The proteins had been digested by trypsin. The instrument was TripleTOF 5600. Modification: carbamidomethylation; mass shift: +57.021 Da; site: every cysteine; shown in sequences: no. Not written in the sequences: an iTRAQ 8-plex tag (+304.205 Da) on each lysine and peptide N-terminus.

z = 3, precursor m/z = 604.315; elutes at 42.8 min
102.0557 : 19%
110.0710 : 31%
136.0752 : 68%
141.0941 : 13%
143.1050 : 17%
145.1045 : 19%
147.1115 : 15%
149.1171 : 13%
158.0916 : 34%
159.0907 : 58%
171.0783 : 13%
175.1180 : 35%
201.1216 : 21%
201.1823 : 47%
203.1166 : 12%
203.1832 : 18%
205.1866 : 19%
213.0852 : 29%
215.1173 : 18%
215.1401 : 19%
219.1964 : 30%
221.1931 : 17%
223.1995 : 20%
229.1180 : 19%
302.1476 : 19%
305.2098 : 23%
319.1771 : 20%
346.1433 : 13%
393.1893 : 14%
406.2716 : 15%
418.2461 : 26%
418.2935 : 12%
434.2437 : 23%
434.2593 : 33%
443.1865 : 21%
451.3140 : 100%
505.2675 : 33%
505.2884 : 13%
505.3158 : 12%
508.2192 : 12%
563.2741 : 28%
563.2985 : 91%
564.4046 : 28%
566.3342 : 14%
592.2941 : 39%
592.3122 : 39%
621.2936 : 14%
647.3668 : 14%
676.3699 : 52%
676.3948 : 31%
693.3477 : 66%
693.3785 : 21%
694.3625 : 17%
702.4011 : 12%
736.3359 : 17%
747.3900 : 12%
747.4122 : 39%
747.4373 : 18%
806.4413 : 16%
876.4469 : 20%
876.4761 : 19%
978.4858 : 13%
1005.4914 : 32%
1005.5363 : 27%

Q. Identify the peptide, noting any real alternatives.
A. EELAEELTSSVSGR - confident

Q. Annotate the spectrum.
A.
imm(E): 102.0557
y1-NH3: 158.0916
y1: 175.1180
y2-NH3: 215.1173
y3-NH3: 302.1476
y3: 319.1771
y4: 418.2461
b1: 434.2593
y5: 505.2675
b2: 563.2985
y6: 592.3122
b3: 676.3699
y7: 693.3477
b4: 747.4122
y8: 806.4413
b5: 876.4761
b6: 1005.4914

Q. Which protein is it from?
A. Myosin heavy chain 11 (MYH11, A0ABI7XLU1), residues 1718 to 1731.